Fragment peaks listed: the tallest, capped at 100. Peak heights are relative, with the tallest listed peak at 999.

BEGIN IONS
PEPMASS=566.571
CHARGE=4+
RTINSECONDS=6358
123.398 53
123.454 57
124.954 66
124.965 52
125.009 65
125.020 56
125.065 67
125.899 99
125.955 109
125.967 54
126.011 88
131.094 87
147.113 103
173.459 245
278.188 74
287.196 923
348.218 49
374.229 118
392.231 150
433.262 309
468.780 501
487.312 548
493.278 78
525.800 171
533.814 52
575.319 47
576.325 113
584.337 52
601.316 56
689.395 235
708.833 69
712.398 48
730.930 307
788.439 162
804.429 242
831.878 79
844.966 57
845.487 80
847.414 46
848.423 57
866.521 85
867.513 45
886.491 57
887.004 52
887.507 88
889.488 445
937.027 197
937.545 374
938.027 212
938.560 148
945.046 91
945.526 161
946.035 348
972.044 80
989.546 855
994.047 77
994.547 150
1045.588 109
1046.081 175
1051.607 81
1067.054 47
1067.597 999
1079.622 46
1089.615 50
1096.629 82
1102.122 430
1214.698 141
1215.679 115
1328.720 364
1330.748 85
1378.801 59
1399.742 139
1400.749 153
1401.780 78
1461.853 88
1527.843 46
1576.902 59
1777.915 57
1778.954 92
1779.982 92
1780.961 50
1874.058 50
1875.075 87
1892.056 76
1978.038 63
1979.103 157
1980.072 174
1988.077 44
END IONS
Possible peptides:
* IFNTVPDVPLTNAQLHLSRK (confidence 0.99)
Modifications: none
Elemental formula: C102H167N29O29
Calculated mass: 2262.2485 Da
Cleavages seen: 14 of 19
Taxon: Mus musculus
Observed mass: 2262.255 Da
Residues whose order the peaks leave open: I1-F2, V5-P6, V8-L10, L15-H16
Ion assignments: 147.113: y1+, 131.094: z1+, 287.196: z2+, 374.229: z3+, 487.312: z4+, 433.262: z7++, 468.780: z8++, 525.800: z9++, 576.325: z10++, 730.930: z13++, 788.439: z14++, 886.491: z16++, 937.027: z17++, 994.047: z18++, 278.188: c2+, 392.231: c3+, 493.278: c4+, 689.395: c6+, 804.429: c7+, 1214.698: c11+, 1328.720: c12+, 1399.742: c13+, 1527.843: c14+, 889.488: c16++, 946.035: c17++, 989.546: c18++, 1067.597: c19++, 866.521: z7+H+, 1051.607: z9+H+, 1461.853: z13+H+, 1874.058: z17+H+, 994.547: z18++ iso1, 1400.749: c13+ iso1, 1875.075: z17+H+ iso1

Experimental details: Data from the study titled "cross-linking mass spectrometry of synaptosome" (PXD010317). Sample: Mus musculus. Enzyme used for proteolysis: trypsin. The instrument was LTQ Orbitrap Elite, and the fragmentation method was ETD.